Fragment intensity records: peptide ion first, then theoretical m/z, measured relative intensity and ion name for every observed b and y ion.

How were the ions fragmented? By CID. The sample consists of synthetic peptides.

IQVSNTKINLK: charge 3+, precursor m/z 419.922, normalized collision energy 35
1. MZ 242.150; int 12; ion b2
2. MZ 341.218; int 1; ion b3
3. MZ 459.274; int 10; ion y8++
4. MZ 487.324; int 1; ion y4
5. MZ 499.785; int 2; ion b9++
6. MZ 508.809; int 100; ion y9++
7. MZ 572.838; int 19; ion y10++

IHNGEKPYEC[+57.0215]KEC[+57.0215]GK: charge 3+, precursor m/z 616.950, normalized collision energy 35
1. MZ 251.150; int 19; ion b2
2. MZ 364.165; int 3; ion y3
3. MZ 365.193; int 4; ion b3
4. MZ 391.170; int 3; ion y6++
5. MZ 493.208; int 1; ion y4
6. MZ 534.759; int 1; ion b9++
7. MZ 537.223; int 2; ion y8++
8. MZ 551.257; int 4; ion b5
9. MZ 585.750; int 9; ion y9++
10. MZ 649.797; int 7; ion y10++
11. MZ 678.822; int 2; ion b11++
12. MZ 679.352; int 2; ion b6
13. MZ 742.829; int 19; ion y12++
14. MZ 781.333; int 3; ion y6
15. MZ 799.851; int 100; ion y13++
16. MZ 851.869; int 3; ion b14++
17. MZ 868.380; int 2; ion y14++
18. MZ 910.376; int 1; ion y7
19. MZ 1170.492; int 4; ion y9

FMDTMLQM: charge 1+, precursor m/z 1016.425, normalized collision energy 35
1. MZ 391.201; int 4; ion y3
2. MZ 394.143; int 9; ion b3
3. MZ 495.191; int 9; ion b4
4. MZ 522.241; int 7; ion y4
5. MZ 623.289; int 4; ion y5
6. MZ 626.231; int 29; ion b5
7. MZ 738.316; int 17; ion y6
8. MZ 739.315; int 68; ion b6
9. MZ 867.374; int 100; ion b7
10. MZ 869.357; int 2; ion y7

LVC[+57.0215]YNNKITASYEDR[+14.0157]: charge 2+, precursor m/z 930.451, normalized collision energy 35
1. MZ 304.162; int 7; ion y2
2. MZ 373.190; int 6; ion b3
3. MZ 433.204; int 3; ion y3
4. MZ 503.263; int 2; ion b8++
5. MZ 536.254; int 2; ion b4
6. MZ 548.785; int 1; ion y9++
7. MZ 589.305; int 1; ion b10++
8. MZ 596.267; int 9; ion y4
9. MZ 605.807; int 1; ion y10++
10. MZ 650.297; int 5; ion b5
11. MZ 662.828; int 4; ion y11++
12. MZ 683.299; int 32; ion y5
13. MZ 714.353; int 1; ion b12++
14. MZ 744.360; int 8; ion y12++
15. MZ 754.337; int 27; ion y6
16. MZ 764.340; int 3; ion b6
17. MZ 778.874; int 3; ion b13++
18. MZ 824.375; int 63; ion y13++
19. MZ 855.384; int 100; ion y7
20. MZ 873.909; int 5; ion y14++
21. MZ 892.435; int 8; ion b7
22. MZ 968.468; int 77; ion y8
23. MZ 1005.519; int 31; ion b8
24. MZ 1096.563; int 21; ion y9
25. MZ 1106.566; int 10; ion b9
26. MZ 1177.603; int 11; ion b10
27. MZ 1210.606; int 17; ion y10
28. MZ 1264.635; int 6; ion b11
29. MZ 1324.649; int 23; ion y11
30. MZ 1427.699; int 2; ion b12
31. MZ 1487.713; int 14; ion y12
32. MZ 1556.741; int 9; ion b13
33. MZ 1647.743; int 4; ion y13
34. MZ 1671.768; int 16; ion b14

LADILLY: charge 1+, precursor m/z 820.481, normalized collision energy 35
1. MZ 295.165; int 2; ion y2
2. MZ 300.155; int 4; ion b3
3. MZ 408.249; int 1; ion y3
4. MZ 413.239; int 15; ion b4
5. MZ 526.324; int 40; ion b5
6. MZ 639.408; int 100; ion b6
7. MZ 707.397; int 2; ion y6

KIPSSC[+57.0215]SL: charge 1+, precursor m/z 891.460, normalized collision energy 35
1. MZ 379.165; int 1; ion y3
2. MZ 466.197; int 2; ion y4
3. MZ 650.281; int 100; ion y6
4. MZ 673.334; int 2; ion b6
5. MZ 760.366; int 3; ion b7
6. MZ 763.365; int 11; ion y7

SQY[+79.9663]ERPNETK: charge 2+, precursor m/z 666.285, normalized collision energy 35
1. MZ 216.098; int 17; ion b2
2. MZ 248.160; int 31; ion y2
3. MZ 372.639; int 3; ion b5++
4. MZ 377.203; int 3; ion y3
5. MZ 459.128; int 21; ion b3
6. MZ 478.187; int 2; ion b7++
7. MZ 491.246; int 2; ion y4
8. MZ 542.708; int 8; ion b8++
9. MZ 558.740; int 50; ion y8++
10. MZ 588.170; int 80; ion b4
11. MZ 593.232; int 13; ion b9++
12. MZ 622.769; int 12; ion y9++
13. MZ 744.400; int 99; ion y6
14. MZ 841.324; int 2; ion b6
15. MZ 873.442; int 24; ion y7
16. MZ 955.367; int 17; ion b7
17. MZ 1084.410; int 100; ion b8
18. MZ 1116.472; int 49; ion y8
19. MZ 1185.457; int 15; ion b9